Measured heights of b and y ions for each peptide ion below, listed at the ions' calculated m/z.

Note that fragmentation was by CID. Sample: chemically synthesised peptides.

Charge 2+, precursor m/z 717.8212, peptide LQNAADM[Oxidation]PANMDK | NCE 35
675.313 -> 999 [y6]; 1193.493 -> 735 [y11]; 1008.412 -> 617 [y9]; 822.348 -> 470 [y7]; 937.375 -> 411 [y8]; 613.294 -> 323 [b6]; 760.329 -> 294 [b7]; 242.150 -> 206 [b2]; 356.193 -> 206 [b3]; 507.223 -> 206 [y4]
661.279 -> 176 [y12++]; 1079.450 -> 176 [y10]; 427.230 -> 147 [b4]; 597.250 -> 147 [y11++]; 393.180 -> 118 [y3]; 504.710 -> 118 [y9++]; 1173.503 -> 118 [b11]; 262.140 -> 88 [y2]; 338.160 -> 59 [y6++]; 498.267 -> 59 [b5]
578.260 -> 59 [y5]; 928.419 -> 59 [b9]; 1042.462 -> 59 [b10]; 1288.530 -> 59 [b12]

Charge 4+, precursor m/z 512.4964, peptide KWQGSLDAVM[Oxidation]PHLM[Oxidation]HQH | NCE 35
674.300 -> 999 [y11++]; 581.268 -> 709 [y9++]; 531.734 -> 519 [y8++]; 616.787 -> 509 [y10++]; 449.869 -> 380 [y11+++]; 458.216 -> 250 [y7++]; 443.240 -> 230 [b3]; 487.564 -> 220 [y12+++]; 587.294 -> 180 [b5]; 411.527 -> 160 [y10+++]
493.259 -> 150 [b9++]; 493.919 -> 150 [b13+++]; 700.378 -> 150 [b6]; 566.776 -> 130 [b10++]; 500.262 -> 120 [b4]; 730.842 -> 120 [y12++]; 408.206 -> 110 [b7++]; 640.294 -> 100 [y16+++]; 156.077 -> 70 [y1]; 387.848 -> 70 [y9+++]
588.617 -> 70 [b15+++]; 815.405 -> 60 [b7]; 350.692 -> 50 [b6++]; 409.690 -> 40 [y6++]; 535.582 -> 40 [y14+++]; 294.150 -> 30 [b5++]; 315.182 -> 30 [b2]; 456.224 -> 30 [b12+++]; 578.268 -> 30 [y15+++]; 681.314 -> 30 [y5]
886.442 -> 30 [b8]; 305.813 -> 20 [y7+++]; 354.825 -> 20 [y8+++]; 615.303 -> 20 [b11++]; 683.832 -> 20 [b12++]; 284.135 -> 10 [y2]; 421.194 -> 10 [y3]; 631.303 -> 10 [b16+++]; 740.374 -> 10 [b13++]

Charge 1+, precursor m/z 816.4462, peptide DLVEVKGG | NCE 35
556.298 -> 999 [b5]; 457.229 -> 989 [b4]; 741.414 -> 470 [b7]; 328.187 -> 340 [b3]; 701.419 -> 310 [y7]; 360.224 -> 200 [y4]; 261.156 -> 140 [y3]; 489.267 -> 100 [y5]; 684.393 -> 90 [b6]; 588.335 -> 80 [y6]
229.118 -> 20 [b2]

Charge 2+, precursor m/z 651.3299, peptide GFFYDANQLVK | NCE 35
549.285 -> 999 [y9++]; 950.494 -> 799 [y8]; 1155.547 -> 719 [b10]; 787.431 -> 659 [y7]; 352.166 -> 350 [b3]; 672.404 -> 300 [y6]; 601.367 -> 220 [y5]; 487.324 -> 210 [y4]; 515.229 -> 200 [b4]; 1097.563 -> 200 [y9]
630.256 -> 170 [b5]; 1056.479 -> 160 [b9]; 701.293 -> 150 [b6]; 246.181 -> 110 [y2]; 359.265 -> 110 [y3]; 943.394 -> 70 [b8]; 815.336 -> 50 [b7]; 205.097 -> 40 [b2]; 622.819 -> 40 [y10++]; 475.751 -> 30 [y8++]

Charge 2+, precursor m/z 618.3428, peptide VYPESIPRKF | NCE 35
487.277 -> 999 [y8++]; 973.547 -> 110 [y8]; 547.335 -> 90 [y4]; 747.451 -> 90 [y6]; 568.809 -> 50 [y9++]; 263.139 -> 20 [b2]; 660.419 -> 20 [y5]; 876.494 -> 20 [y7]; 535.803 -> 10 [b9++]; 689.350 -> 10 [b6]

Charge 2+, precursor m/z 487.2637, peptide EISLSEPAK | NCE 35
531.277 -> 999 [y5]; 315.203 -> 519 [y3]; 731.393 -> 390 [y7]; 444.245 -> 380 [y4]; 366.200 -> 240 [y7++]; 243.134 -> 100 [b2]; 644.361 -> 100 [y6]; 443.250 -> 40 [b4]; 147.113 -> 30 [y1]; 530.282 -> 30 [b5]
659.325 -> 30 [b6]; 330.166 -> 20 [b3]; 422.742 -> 20 [y8++]; 756.377 -> 20 [b7]; 827.415 -> 20 [b8]; 844.477 -> 20 [y8]; 322.684 -> 10 [y6++]

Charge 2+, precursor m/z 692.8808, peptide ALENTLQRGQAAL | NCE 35
627.333 -> 999 [b12++]; 591.815 -> 899 [b11++]; 1111.585 -> 180 [b10]; 926.505 -> 130 [b8]; 615.357 -> 120 [y6]; 642.346 -> 120 [b6]; 556.296 -> 110 [b10++]; 743.416 -> 110 [y7]; 600.820 -> 100 [y11++]; 856.500 -> 60 [y8]
1182.623 -> 50 [b11]; 274.176 -> 40 [y3]; 770.404 -> 40 [b7]; 983.527 -> 40 [b9]; 1071.591 -> 40 [y10]; 459.256 -> 30 [y5]; 529.262 -> 30 [b5]; 536.299 -> 30 [y10++]; 957.548 -> 30 [y9]; 314.171 -> 20 [b3]
428.214 -> 20 [b4]; 657.362 -> 20 [y12++]; 1200.633 -> 20 [y11]; 402.235 -> 10 [y4]; 492.267 -> 10 [b9++]